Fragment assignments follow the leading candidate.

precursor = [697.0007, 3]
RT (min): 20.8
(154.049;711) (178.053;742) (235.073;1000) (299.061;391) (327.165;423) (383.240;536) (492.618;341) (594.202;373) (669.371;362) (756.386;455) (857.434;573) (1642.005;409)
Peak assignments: 235.07 = b2, 327.17 = internal PTQ, 383.24 = y3, 669.37 = y6, 756.39 = y7, 857.43 = y8
Assignment: SM(+15.99)APEPTQSSTVTSSAQHVK
Probability: 90%
Competing matches: nothing close
Modified residues: oxidation on M2
Error: +0.4 ppm
Explained intensity: 53%
Backbone bonds with an ion: 5 of 19
Protein: Bridge-like lipid transfer protein family member 3B (Bltp3b, A2RSJ4)
Species: Mus musculus
Measured neutral mass: 2087.980 Da

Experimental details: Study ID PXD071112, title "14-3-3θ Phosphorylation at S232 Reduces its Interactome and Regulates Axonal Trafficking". Organism: Mus musculus. Conditions of this sample: material: cerebral cortex; genotype: 14-3-3θ S232A knock-in; sex: male; time: 3 months of age; extract: anti-14-3-3θ immunoprecipitation. Digestion protease: trypsin. Spectra were recorded on LTQ Orbitrap Velos using HCD fragmentation.